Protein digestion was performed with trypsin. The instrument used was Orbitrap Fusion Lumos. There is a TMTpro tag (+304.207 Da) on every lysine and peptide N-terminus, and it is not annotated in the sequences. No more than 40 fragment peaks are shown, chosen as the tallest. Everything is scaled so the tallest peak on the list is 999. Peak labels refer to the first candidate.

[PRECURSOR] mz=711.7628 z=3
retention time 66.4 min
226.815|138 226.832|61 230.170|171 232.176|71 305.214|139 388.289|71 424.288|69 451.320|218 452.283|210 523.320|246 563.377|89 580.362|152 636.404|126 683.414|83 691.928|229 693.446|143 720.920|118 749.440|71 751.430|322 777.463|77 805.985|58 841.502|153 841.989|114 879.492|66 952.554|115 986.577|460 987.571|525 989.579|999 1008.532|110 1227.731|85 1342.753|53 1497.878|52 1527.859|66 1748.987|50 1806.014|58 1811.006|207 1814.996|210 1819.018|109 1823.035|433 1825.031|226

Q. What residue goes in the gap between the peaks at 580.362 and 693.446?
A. The spacing comes out at 113.084. That corresponds to leucine or isoleucine (L/I), residue mass 113.084.

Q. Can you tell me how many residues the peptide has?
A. It contains 10 residues.

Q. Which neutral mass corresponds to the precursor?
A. The expression (m/z − 1.00728) × 3 evaluates to 2132.267 Da.

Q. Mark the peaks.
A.
305.214,cleaved tag
424.288,a1
451.320,y1
452.283,b1
523.320,b2
563.377,y4^2+
580.362,y2
636.404,b3
683.414,y6-NH3^2+
691.928,y6^2+
693.446,y3
720.920,b7^2+
749.440,y7^2+
751.430,b4
777.463,b8^2+
805.985,y8^2+
841.502,y9^2+
841.989,b9^2+
879.492,b5
1008.532,b6
1497.878,y7

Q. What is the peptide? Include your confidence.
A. FAIDQEKLEK
Posterior probability: 99%
Other candidates: none